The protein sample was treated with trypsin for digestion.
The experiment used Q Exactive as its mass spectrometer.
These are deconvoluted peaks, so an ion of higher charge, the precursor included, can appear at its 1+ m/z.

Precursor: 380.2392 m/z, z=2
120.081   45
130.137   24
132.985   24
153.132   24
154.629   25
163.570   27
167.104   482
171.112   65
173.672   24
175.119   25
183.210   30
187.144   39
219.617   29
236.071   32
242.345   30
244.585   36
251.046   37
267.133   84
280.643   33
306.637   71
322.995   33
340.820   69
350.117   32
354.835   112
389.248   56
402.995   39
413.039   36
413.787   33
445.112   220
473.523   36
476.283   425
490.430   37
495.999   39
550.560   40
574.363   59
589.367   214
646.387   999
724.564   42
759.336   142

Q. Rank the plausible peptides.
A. LGLSLTR 98%

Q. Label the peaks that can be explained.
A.
646.387	y6
476.283	y4
589.367	y5
171.112	b2
389.248	y3
175.119	y1

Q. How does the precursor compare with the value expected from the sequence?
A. Referenced to the computed m/z of 380.2398, the error is -1.6 ppm.

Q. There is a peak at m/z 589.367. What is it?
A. What appears at m/z 589.367 is y5, namely the last 5 residues (LSLTR), charge 1+.

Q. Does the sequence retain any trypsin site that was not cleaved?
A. Missed cleavages: none.